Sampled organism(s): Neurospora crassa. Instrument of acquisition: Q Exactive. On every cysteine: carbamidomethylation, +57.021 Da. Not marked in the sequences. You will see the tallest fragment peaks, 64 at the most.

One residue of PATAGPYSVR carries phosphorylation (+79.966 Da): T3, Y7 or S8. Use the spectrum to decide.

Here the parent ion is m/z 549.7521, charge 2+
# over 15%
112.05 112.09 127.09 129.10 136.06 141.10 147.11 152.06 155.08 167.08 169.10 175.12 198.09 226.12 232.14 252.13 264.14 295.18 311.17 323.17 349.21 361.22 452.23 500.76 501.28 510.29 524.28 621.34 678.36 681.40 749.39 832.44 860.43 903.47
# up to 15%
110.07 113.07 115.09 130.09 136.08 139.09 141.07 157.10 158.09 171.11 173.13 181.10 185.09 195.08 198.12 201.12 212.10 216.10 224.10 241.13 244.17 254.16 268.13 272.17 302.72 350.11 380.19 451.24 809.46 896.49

The modification is placed on T3, which gives PAT[Phospho]AGPYSVR. Evidence: y5 at 621.34, y6 at 678.36 and y7 at 749.39. Fits T3. Does not fit Y7. Ion(s) y5 at 621.34, y6 at 678.36 and y7 at 749.39: match for T3, no match for S8.

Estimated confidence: 0.99
Fragment assignments: 141.10 a2 | 678.36 y6 | 175.12 y1 | 903.47 y9-H3PO4 | 832.44 y8-H3PO4 | 169.10 b2 | 252.13 b3-H3PO4 | 749.39 y7 | 621.34 y5 | 155.08 int(GP) | 452.23 y9-H3PO4^2+ | 311.17 y5^2+ | 500.76 p-H3PO4^2+ | 127.09 int(GP-CO) | 361.22 y3 | 323.17 b4-H3PO4 | 524.28 y4 | 226.12 int(AGP) | 112.09 Imm-R-NH3 | 350.11 b3 | 158.09 y1-NH3 | 380.19 b5-H3PO4 | 136.08 Imm-Y